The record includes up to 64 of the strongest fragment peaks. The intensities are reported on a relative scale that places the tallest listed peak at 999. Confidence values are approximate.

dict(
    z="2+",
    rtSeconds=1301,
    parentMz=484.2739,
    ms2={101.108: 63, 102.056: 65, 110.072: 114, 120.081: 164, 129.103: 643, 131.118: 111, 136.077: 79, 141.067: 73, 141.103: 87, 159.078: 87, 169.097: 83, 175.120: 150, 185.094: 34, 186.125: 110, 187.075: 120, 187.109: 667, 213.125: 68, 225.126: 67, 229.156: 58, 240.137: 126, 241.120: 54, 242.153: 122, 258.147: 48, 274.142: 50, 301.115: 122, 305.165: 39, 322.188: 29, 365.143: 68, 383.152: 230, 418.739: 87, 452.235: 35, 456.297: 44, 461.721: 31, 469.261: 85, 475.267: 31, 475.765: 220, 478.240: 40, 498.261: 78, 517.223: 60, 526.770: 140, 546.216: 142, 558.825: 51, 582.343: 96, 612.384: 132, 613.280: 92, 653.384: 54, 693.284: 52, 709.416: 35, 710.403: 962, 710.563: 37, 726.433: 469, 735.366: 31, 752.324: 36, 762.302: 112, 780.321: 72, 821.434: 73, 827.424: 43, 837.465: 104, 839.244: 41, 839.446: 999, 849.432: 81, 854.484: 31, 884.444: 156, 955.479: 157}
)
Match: KEGALFFR
Est. probability: 0.99
Not ruled out: none close
Modifications: none
Monoisotopic mass: 966.5287 Da
Cleavage: one end was not made by the enzyme
Order taken from the database: none
Explained peaks: 101.11 [a1], 102.06 [E immonium], 120.08 [F immonium], 175.12 [y1], 185.09 [b4-NH3 2+], 240.14 [b2-H2O], 241.12 [b2-NH3], 242.15 [int. GAL], 258.15 [b2], 305.17 [y2-NH3], 322.19 [y2], 452.24 [y3-NH3], 469.26 [y3], 475.27 [parent-H2O 2+], 475.77 [parent-NH3 2+], 582.34 [y4], 653.38 [y5], 710.40 [y6], 821.43 [y7-H2O], 839.45 [y7]

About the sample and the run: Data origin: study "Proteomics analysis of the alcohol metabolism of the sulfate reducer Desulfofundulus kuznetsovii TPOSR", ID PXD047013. Organism(s): Desulfofundulus sp. TPOSR. Protease used: trypsin. Instrument and fragmentation method: Orbitrap Exploris 480, HCD.